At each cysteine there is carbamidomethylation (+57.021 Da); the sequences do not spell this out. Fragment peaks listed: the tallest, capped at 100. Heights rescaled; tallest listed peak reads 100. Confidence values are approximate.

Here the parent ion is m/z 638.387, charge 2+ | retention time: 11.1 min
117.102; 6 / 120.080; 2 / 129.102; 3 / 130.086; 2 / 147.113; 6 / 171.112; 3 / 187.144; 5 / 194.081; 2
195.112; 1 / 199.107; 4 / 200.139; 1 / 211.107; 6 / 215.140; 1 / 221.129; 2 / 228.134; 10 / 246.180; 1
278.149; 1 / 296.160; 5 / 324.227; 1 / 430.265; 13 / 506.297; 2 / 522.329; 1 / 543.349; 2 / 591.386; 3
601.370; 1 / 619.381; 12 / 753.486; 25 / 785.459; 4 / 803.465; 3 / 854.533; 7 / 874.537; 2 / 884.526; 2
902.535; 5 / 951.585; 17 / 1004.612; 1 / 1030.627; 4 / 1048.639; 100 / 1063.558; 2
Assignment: VQPPTPLLPSVK
Reliability: near certain
Cleavages seen: 8 of 11; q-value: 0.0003; Observed mass: 1274.759 Da; Order not shown by the fragments: V1-Q2, P6-L7, P9-S10
Fragment matches: y1-18 (129.102), y1-17 (130.086), y1 (147.113), int PT-28 (171.112), int PP (195.112), int PT (199.107), a2 (200.139), b2-17 (211.107), b2 (228.134), y2 (246.180), int PPT-18 (278.149), int PPT (296.160), int PLL (324.227), y4 (430.265), int PPTPL (506.297), int PTPLL (522.329), y5 (543.349), int PPTPLL (619.381), y7 (753.486), y8 (854.533), y9 (951.585), y10-18 (1030.627), y10 (1048.639)

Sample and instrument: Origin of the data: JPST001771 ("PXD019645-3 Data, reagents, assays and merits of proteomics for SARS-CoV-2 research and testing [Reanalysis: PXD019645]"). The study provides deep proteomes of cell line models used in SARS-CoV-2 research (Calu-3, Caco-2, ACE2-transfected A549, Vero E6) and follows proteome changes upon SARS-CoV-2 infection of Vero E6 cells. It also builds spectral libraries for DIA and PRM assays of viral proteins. Digestion enzyme: trypsin. Spectrometer: Orbitrap Fusion Lumos.